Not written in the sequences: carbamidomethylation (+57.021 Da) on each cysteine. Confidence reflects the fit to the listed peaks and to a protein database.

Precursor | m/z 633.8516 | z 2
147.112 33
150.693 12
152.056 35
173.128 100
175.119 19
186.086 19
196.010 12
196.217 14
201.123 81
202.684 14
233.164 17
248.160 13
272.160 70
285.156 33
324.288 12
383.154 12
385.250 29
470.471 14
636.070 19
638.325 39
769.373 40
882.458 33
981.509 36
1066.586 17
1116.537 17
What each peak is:
* 147.11 = y1
* 248.16 = y2
* 769.37 = y7
* 882.46 = y8
* 1066.59 = y10
* 201.12 = b2
* 272.16 = b3
* 385.25 = b4
* 173.13 = a2
Shortlist: {"SIALIASEAYTK": 0.99}
Molecular formula: C57H95N13O19; Calculated monoisotopic mass: 1265.6867 Da; Precursor error: +1.5 ppm; Explained intensity: 56%; Backbone bonds with an ion: 6 of 11; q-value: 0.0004; From protein: Mitogen-activated protein kinase kinase kinase nsy-1 (nsy-1, Q21029); Neutral mass: 1265.689 Da; Stretches of unproven order: S1-I2, A6-Y10

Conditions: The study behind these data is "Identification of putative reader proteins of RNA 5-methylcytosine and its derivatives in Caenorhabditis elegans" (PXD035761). The sample under study is from Caenorhabditis elegans. Sample conditions: material: whole worm lysate, RNA bait pulldown; time: gravid adult; medium: NGM plates with E. coli HB101. enzyme=trypsin. Acquired on Q Exactive. Multiply charged fragments may be listed at their singly charged m/z, since the data were charge-deconvoluted.